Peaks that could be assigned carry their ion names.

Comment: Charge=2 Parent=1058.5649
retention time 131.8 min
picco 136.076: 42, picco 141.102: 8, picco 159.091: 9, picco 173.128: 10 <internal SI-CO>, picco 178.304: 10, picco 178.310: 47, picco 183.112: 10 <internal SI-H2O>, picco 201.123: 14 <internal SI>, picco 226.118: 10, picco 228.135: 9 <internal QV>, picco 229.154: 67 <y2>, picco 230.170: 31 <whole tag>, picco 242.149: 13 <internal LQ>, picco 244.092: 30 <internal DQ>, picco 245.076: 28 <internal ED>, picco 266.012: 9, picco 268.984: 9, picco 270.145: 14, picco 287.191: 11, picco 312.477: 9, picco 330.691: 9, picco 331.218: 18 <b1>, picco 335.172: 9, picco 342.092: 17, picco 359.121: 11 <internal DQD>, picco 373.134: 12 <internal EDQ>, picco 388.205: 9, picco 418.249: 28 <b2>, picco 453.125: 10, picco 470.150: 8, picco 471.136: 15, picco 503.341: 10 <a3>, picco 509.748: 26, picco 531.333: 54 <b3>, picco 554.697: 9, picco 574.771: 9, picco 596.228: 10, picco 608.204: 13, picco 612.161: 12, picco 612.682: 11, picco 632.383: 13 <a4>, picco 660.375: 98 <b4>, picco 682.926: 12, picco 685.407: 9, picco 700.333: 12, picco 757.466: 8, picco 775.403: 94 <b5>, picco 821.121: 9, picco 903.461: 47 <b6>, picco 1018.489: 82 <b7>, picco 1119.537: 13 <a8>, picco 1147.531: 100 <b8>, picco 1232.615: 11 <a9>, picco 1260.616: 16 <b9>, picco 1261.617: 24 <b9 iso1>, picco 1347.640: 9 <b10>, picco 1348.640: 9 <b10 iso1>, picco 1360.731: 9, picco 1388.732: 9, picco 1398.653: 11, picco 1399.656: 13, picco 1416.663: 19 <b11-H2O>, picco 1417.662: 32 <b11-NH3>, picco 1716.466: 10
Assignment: [TMT6plex]-TSIEDQDELSSLLQVPL (prob. 99%)
Modified residues: a TMT 6/10/11-plex tag on the N-terminus | Calculated monoisotopic mass: 2115.1150 Da | Intensity explained: 67% | Bonds covered: 11 of 16 | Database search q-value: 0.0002 | Taxon: Mus musculus | Peptide ends: one end was not made by the enzyme

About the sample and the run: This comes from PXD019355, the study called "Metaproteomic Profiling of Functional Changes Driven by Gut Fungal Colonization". Sample from Mus musculus. The sample: material: jejunal tissue. The enzyme used for digestion was trypsin. Acquired on Orbitrap Fusion Lumos with HCD.